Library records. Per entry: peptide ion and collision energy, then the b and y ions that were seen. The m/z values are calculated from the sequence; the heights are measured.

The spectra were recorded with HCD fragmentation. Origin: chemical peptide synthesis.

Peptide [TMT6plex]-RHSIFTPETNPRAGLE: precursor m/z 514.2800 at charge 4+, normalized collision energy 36
m/z = 148.060, I = 370, label = y1;
m/z = 261.145, I = 40, label = y2;
m/z = 305.685, I = 40, label = b3^2;
m/z = 321.682, I = 100, label = y6^2;
m/z = 362.227, I = 110, label = b4^2;
m/z = 386.271, I = 30, label = b1;
m/z = 435.761, I = 320, label = b5^2;
m/z = 486.285, I = 999, label = b6^2;
m/z = 534.811, I = 40, label = b7^2;
m/z = 545.304, I = 30, label = y5;
m/z = 598.658, I = 190, label = b14^3;
m/z = 599.333, I = 669, label = b8^2;
m/z = 610.362, I = 30, label = b3;
m/z = 636.353, I = 140, label = b15^3;
m/z = 642.357, I = 939, label = y6;
m/z = 649.856, I = 120, label = b9^2;
m/z = 706.878, I = 60, label = b10^2;
m/z = 756.400, I = 160, label = y7;
m/z = 857.448, I = 110, label = y8;
m/z = 870.515, I = 40, label = b5;
m/z = 971.562, I = 30, label = b6

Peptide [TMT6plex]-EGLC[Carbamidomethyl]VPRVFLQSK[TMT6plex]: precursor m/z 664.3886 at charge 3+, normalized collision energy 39
m/z = 359.213, I = 370, label = b1;
m/z = 376.276, I = 490, label = y1;
m/z = 416.234, I = 320, label = b2;
m/z = 463.308, I = 569, label = y2;
m/z = 521.289, I = 200, label = b7^2;
m/z = 529.318, I = 569, label = b3;
m/z = 570.823, I = 60, label = b8^2;
m/z = 591.366, I = 480, label = y3;
m/z = 602.374, I = 190, label = y8^2;
m/z = 644.358, I = 80, label = b9^2;
m/z = 651.908, I = 30, label = y9^2;
m/z = 689.349, I = 999, label = b4;
m/z = 700.900, I = 50, label = b10^2;
m/z = 704.450, I = 310, label = y4;
m/z = 731.924, I = 100, label = y10^2;
m/z = 764.929, I = 120, label = b11^2;
m/z = 788.417, I = 779, label = b5;
m/z = 808.445, I = 70, label = b12^2;
m/z = 816.977, I = 380, label = y12^2;
m/z = 851.519, I = 390, label = y5;
m/z = 950.587, I = 230, label = y6;
m/z = 1203.741, I = 70, label = y8;
m/z = 1302.810, I = 40, label = y9;
m/z = 1400.792, I = 50, label = b10;
m/z = 1462.840, I = 60, label = y10

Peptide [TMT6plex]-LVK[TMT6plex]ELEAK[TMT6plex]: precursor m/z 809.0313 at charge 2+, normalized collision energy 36
m/z = 343.254, I = 559, label = b1;
m/z = 376.276, I = 999, label = y1;
m/z = 442.323, I = 380, label = b2;
m/z = 447.313, I = 629, label = y2;
m/z = 576.355, I = 250, label = y3;
m/z = 585.879, I = 160, label = b6^2;
m/z = 588.374, I = 190, label = y6^2;
m/z = 621.397, I = 90, label = b7^2;
m/z = 637.908, I = 220, label = y7^2;
m/z = 689.440, I = 300, label = y4;
m/z = 799.581, I = 250, label = b3;
m/z = 818.482, I = 270, label = y5;
m/z = 928.623, I = 400, label = b4;
m/z = 1041.707, I = 230, label = b5;
m/z = 1170.750, I = 559, label = b6;
m/z = 1175.740, I = 360, label = y6;
m/z = 1241.787, I = 290, label = b7;
m/z = 1274.808, I = 220, label = y7

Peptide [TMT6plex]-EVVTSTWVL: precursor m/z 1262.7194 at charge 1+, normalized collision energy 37
m/z = 231.170, I = 50, label = y2;
m/z = 359.213, I = 999, label = b1;
m/z = 458.281, I = 899, label = b2;
m/z = 557.350, I = 519, label = b3;
m/z = 658.397, I = 260, label = b4;
m/z = 745.429, I = 170, label = b5;
m/z = 846.477, I = 90, label = b6;
m/z = 904.514, I = 10, label = y8;
m/z = 1032.556, I = 10, label = b7

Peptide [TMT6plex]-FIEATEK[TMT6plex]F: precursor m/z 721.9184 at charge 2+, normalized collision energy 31
m/z = 166.086, I = 30, label = y1;
m/z = 377.239, I = 999, label = b1;
m/z = 490.323, I = 639, label = b2;
m/z = 523.344, I = 589, label = y2;
m/z = 619.365, I = 859, label = b3;
m/z = 639.379, I = 629, label = b7^2;
m/z = 652.387, I = 290, label = y3;
m/z = 690.402, I = 519, label = b4;
m/z = 753.434, I = 490, label = y4;
m/z = 791.450, I = 320, label = b5;
m/z = 824.472, I = 789, label = y5;
m/z = 920.493, I = 470, label = b6;
m/z = 953.514, I = 899, label = y6;
m/z = 1066.598, I = 829, label = y7

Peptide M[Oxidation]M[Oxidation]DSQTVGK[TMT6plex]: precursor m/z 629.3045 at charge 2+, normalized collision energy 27
m/z = 295.078, I = 210, label = b2;
m/z = 376.276, I = 80, label = y1;
m/z = 410.105, I = 140, label = b3;
m/z = 433.297, I = 999, label = y2;
m/z = 497.137, I = 150, label = b4;
m/z = 532.366, I = 350, label = y3;
m/z = 555.787, I = 20, label = y8^2;
m/z = 625.196, I = 140, label = b5;
m/z = 633.413, I = 470, label = y4;
m/z = 726.243, I = 110, label = b6;
m/z = 761.472, I = 150, label = y5;
m/z = 825.312, I = 100, label = b7;
m/z = 848.504, I = 140, label = y6;
m/z = 963.531, I = 200, label = y7

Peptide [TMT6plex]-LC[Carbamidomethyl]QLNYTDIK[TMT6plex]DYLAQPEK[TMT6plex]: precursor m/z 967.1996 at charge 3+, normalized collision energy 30
m/z = 343.254, I = 230, label = b1;
m/z = 376.276, I = 280, label = y1;
m/z = 503.285, I = 90, label = b2;
m/z = 505.318, I = 30, label = y2;
m/z = 602.371, I = 999, label = y3;
m/z = 631.344, I = 150, label = b3;
m/z = 730.430, I = 180, label = y4;
m/z = 744.428, I = 150, label = b4;
m/z = 775.453, I = 100, label = y9^2;
m/z = 801.467, I = 290, label = y5;
m/z = 831.995, I = 719, label = y10^2;
m/z = 854.479, I = 160, label = b10^2;
m/z = 858.471, I = 130, label = b5;
m/z = 889.509, I = 50, label = y11^2;
m/z = 911.992, I = 739, label = b11^2;
m/z = 914.551, I = 160, label = y6;
m/z = 940.032, I = 90, label = y12^2;
m/z = 993.524, I = 300, label = b12^2;
m/z = 1021.534, I = 160, label = b6;
m/z = 1050.066, I = 350, label = b13^2;
m/z = 1077.614, I = 320, label = y7;
m/z = 1078.586, I = 230, label = y14^2;
m/z = 1085.585, I = 320, label = b14^2;
m/z = 1122.582, I = 50, label = b7;
m/z = 1135.128, I = 100, label = y15^2;
m/z = 1149.614, I = 569, label = b15^2;
m/z = 1192.641, I = 140, label = y8;
m/z = 1199.157, I = 50, label = y16^2;
m/z = 1237.608, I = 490, label = b8;
m/z = 1262.661, I = 110, label = b17^2;
m/z = 1279.172, I = 180, label = y17^2;
m/z = 1350.693, I = 80, label = b9;
m/z = 1549.899, I = 30, label = y9

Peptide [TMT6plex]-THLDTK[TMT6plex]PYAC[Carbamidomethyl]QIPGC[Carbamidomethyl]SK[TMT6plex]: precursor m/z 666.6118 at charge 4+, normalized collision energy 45
m/z = 234.642, I = 90, label = b2^2;
m/z = 291.184, I = 30, label = b3^2;
m/z = 312.173, I = 30, label = y3^2;
m/z = 331.218, I = 260, label = b1;
m/z = 348.698, I = 240, label = b4^2;
m/z = 376.276, I = 470, label = y1;
m/z = 385.569, I = 320, label = b6^3;
m/z = 389.210, I = 140, label = y5^2;
m/z = 399.221, I = 60, label = b5^2;
m/z = 417.920, I = 70, label = b7^3;
m/z = 463.308, I = 360, label = y2;
m/z = 468.277, I = 440, label = b2;
m/z = 472.275, I = 20, label = b8^3;
m/z = 495.954, I = 20, label = b9^3;
m/z = 577.850, I = 689, label = b6^2;
m/z = 581.361, I = 120, label = b3;
m/z = 623.338, I = 240, label = y3;
m/z = 626.377, I = 40, label = b7^2;
m/z = 680.360, I = 539, label = y4;
m/z = 696.388, I = 330, label = b4;
m/z = 707.908, I = 240, label = b8^2;
m/z = 743.427, I = 150, label = b9^2;
m/z = 777.413, I = 999, label = y5;
m/z = 778.410, I = 380, label = y16^3;
m/z = 797.435, I = 90, label = b5;
m/z = 823.442, I = 170, label = b10^2;
m/z = 887.472, I = 50, label = b11^2;
m/z = 890.497, I = 30, label = y6;
m/z = 1018.555, I = 50, label = y7;
m/z = 1154.693, I = 30, label = b6